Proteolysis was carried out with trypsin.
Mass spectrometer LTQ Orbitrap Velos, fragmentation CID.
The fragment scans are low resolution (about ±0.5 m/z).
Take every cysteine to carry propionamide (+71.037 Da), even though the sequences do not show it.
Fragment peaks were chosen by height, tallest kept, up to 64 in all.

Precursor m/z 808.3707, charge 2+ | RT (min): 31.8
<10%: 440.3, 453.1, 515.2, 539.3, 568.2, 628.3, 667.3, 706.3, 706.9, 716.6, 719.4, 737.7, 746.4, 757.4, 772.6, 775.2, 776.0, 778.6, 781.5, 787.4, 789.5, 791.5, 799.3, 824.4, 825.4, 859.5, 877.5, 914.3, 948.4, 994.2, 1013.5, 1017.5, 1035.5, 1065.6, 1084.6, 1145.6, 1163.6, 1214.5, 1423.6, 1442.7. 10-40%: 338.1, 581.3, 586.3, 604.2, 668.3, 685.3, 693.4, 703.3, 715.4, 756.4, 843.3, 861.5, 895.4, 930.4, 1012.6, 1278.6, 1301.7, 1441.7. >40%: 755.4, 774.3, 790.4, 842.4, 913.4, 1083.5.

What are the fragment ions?
338.1 is y2+, 453.1 is y3+, 515.2 is b5-H2O+, 581.3 is y4+, 586.3 is b6-H2O+, 604.2 is b6+, 668.3 is y5+, 685.3 is b7-H2O+, 703.3 is b7+, 715.4 is y13++, 746.4 is a8+, 755.4 is y6+, 774.3 is b8+, 775.2 is b8+ iso1, 824.4 is y7-H2O+, 825.4 is y7-NH3+, 842.4 is y7+, 861.5 is b9+, 895.4 is y8-H2O+, 913.4 is y8+, 914.3 is y8+ iso1, 930.4 is b10-H2O+, 948.4 is b10+, 1012.6 is y9+, 1013.5 is y9+ iso1, 1017.5 is b11-H2O+, 1035.5 is b11+, 1065.6 is y10-H2O+, 1083.5 is y10+, 1084.6 is y10+ iso1, 1145.6 is b12-H2O+, 1163.6 is b12+, 1214.5 is y11+, 1278.6 is b13+, 1301.7 is y12+, 1423.6 is b14-H2O+, 1441.7 is b14+, 1442.7 is b14+ iso1

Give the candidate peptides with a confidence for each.
SVQSMAVASSSQDYR
Assignment confidence: near certain, 99%

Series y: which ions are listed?
y2, y3, y4, y5, y6, y7, y8, y9, y10, y11, y12 and y13.

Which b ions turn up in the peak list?
b6, b7, b8, b9, b10, b11, b12, b13 and b14.

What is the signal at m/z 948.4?
m/z 948.4 corresponds to b10+, i.e. the first 10 residues (SVQSMAVASS), charge 1+.

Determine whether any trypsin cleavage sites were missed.
No.